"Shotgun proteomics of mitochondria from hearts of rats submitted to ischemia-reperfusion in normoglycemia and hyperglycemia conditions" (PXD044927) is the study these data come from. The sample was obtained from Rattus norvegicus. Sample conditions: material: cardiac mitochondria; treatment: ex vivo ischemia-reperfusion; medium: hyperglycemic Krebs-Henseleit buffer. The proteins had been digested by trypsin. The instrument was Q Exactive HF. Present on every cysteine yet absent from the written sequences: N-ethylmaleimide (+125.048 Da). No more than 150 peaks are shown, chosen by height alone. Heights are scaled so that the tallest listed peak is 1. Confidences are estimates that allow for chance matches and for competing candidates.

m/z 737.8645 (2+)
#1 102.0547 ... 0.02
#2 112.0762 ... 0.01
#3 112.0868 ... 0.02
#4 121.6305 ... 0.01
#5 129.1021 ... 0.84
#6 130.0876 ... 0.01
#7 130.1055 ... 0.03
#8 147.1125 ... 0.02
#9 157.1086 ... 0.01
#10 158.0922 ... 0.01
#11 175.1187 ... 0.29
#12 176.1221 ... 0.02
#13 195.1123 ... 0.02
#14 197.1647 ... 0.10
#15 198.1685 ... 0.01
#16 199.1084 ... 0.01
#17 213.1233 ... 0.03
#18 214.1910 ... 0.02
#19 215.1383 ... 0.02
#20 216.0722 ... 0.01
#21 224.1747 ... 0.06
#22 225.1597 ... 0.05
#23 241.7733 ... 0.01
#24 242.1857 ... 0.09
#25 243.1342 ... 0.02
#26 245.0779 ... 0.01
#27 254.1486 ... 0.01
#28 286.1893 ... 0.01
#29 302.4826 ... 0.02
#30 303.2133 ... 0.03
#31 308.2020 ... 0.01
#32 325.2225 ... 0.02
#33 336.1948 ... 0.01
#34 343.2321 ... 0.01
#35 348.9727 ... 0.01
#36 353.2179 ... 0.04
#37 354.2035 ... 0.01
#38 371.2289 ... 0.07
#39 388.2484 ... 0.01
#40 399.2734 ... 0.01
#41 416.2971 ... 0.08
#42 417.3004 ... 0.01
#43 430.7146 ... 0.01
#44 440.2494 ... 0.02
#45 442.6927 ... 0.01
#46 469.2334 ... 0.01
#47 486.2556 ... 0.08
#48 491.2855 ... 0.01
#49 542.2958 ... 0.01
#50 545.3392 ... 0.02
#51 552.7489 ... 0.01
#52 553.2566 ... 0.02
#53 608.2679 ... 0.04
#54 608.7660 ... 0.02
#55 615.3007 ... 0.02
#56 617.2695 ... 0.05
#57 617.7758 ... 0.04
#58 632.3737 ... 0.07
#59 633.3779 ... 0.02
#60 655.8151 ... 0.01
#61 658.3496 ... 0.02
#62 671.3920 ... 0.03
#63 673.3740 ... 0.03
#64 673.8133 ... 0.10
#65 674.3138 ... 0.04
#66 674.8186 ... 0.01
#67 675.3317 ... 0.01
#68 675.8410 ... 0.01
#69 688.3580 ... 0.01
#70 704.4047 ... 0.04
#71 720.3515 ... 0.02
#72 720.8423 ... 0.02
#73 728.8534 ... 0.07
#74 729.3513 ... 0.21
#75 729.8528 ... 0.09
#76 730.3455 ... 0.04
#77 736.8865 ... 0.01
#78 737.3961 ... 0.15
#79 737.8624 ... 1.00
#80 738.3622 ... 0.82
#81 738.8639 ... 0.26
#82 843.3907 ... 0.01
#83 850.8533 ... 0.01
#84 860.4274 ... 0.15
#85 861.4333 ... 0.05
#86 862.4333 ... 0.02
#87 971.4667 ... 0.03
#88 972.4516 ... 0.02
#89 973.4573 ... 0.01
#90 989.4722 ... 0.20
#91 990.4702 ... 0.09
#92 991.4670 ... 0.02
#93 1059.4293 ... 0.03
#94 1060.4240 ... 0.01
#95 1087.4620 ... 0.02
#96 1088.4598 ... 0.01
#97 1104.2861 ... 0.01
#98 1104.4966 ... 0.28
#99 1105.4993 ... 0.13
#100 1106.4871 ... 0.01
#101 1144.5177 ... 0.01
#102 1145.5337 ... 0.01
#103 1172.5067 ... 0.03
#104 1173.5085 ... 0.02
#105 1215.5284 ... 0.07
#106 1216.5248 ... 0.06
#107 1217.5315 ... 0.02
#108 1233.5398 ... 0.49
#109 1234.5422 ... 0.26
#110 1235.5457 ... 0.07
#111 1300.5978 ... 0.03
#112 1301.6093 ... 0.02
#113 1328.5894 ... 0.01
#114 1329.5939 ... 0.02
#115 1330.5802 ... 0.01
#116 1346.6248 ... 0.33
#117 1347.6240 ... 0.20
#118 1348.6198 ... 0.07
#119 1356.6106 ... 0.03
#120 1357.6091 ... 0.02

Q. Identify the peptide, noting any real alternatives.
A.
1. KLEDECSELKR (99%)

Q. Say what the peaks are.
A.
- 175.1187: y1
- 303.2133: y2
- 416.2971: y3
- 545.3392: y4
- 632.3737: y5
- 860.4274: y6
- 430.7146: y6 2+
- 989.4722: y7
- 1104.4966: y8
- 552.7489: y8 2+
- 1233.5398: y9
- 617.2695: y9 2+
- 1346.6248: y10
- 673.8133: y10 2+
- 242.1857: b2
- 371.2289: b3
- 486.2556: b4
- 615.3007: b5
- 1059.4293: b8
- 1172.5067: b9
- 1300.5978: b10
- 157.1086: y1-H2O
- 158.0922: y1-NH3
- 286.1893: y2-NH3
- 399.2734: y3-NH3
- 971.4667: y7-H2O
- 972.4516: y7-NH3
- 1087.4620: y8-NH3
- 1215.5284: y9-H2O
- 608.2679: y9-H2O 2+
- 1329.5939: y10-NH3
- 224.1747: b2-H2O
- 225.1597: b2-NH3
- 353.2179: b3-H2O
- 354.2035: b3-NH3
- 469.2334: b4-NH3
- 214.1910: a2
- 343.2321: a3
- 1144.5177: a9
- 728.8534: precursor-H2O 2+
- 729.3513: precursor-NH3 2+
- 737.8624: precursor 2+
- 215.1383: internal LE-CO
- 243.1342: internal LE
- 245.0779: internal ED
- 102.0547: Imm-E
- 112.0868: Imm-R-NH3
- 176.1221: y1 13C
- 417.3004: y3 13C
- 608.7660: y9-H2O 2+ 13C
- 617.7758: y9 2+ 13C
- 633.3779: y5 13C
- 674.3138: y10 2+ 13C
- 674.8186: y10 2+ 13C2
- 729.8528: precursor-NH3 2+ 13C
- 738.3622: precursor 2+ 13C
- 738.8639: precursor 2+ 13C2
- 861.4333: y6 13C
- 862.4333: y6 13C2
- 973.4573: y7-NH3 13C
- 990.4702: y7 13C
- 991.4670: y7 13C2
- 1060.4240: b8 13C
- 1088.4598: y8-NH3 13C
- 1105.4993: y8 13C
- 1173.5085: b9 13C
- 1216.5248: y9-H2O 13C
- 1217.5315: y9-H2O 13C2
- 1234.5422: y9 13C
- 1235.5457: y9 13C2
- 1301.6093: b10 13C
- 1347.6240: y10 13C
- 1348.6198: y10 13C2

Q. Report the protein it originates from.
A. Myosin-7 (Myh7, P02564), residues 942 to 952; the same sequence is also encoded elsewhere (other genes: 1).